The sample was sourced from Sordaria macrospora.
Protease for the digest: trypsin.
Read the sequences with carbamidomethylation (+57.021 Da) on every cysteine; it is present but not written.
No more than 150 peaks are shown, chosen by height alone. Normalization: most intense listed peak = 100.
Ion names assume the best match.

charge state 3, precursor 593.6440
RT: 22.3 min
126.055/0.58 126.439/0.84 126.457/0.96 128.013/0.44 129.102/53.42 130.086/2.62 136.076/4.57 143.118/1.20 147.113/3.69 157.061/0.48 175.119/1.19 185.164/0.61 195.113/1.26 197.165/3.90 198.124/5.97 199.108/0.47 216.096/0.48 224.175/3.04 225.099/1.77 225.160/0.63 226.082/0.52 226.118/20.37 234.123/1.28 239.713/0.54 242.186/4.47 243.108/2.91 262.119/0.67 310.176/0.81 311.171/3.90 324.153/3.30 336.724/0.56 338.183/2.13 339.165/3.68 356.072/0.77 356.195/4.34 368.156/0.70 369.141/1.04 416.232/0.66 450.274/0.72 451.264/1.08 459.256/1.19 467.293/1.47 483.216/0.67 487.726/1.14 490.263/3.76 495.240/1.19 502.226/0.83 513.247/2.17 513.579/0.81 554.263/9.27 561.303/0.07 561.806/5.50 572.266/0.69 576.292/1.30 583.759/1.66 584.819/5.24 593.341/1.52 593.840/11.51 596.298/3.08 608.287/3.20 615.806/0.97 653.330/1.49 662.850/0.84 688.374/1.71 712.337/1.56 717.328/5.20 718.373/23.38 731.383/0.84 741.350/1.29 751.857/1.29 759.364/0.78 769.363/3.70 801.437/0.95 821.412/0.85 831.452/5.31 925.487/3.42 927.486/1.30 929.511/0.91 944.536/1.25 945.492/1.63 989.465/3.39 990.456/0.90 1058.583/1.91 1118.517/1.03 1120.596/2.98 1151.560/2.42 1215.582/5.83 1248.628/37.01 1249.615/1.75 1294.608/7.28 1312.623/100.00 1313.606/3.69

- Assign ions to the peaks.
  y1 +K at 147.113, y2 +Y at 310.176, y4 +PM[Oxidation] at 554.263, y5 +Y at 717.328, y8 +GSK at 989.465, y8^2 at 495.240, y9 +E at 1118.517, y10 +P at 1215.582, y10^2 at 608.287, y11 +P at 1312.623, y13^2 +PQ at 769.363, y13^3 at 513.247, b2 +KL at 242.186, b4 +PQ at 467.293, y1-18 at 129.102, y1-17 at 130.086, y4-64 at 490.263, y5-64 at 653.330, y10-64^2 at 576.292, y11-64 at 1248.628, y11-18 at 1294.608, y12-17^2 at 712.337, b2-18 at 224.175, b2-17 at 225.160, b4-17 at 450.274, int(PP) at 195.113, int(PQ-28) at 198.124, int(PQ) at 226.118, int(PPE) at 324.153, int(PPEGSK) at 596.298, Y immonium at 136.076, y13^3+i at 513.579

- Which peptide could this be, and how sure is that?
  KLPQPPEGSKYPM[Oxidation]YK, 0.99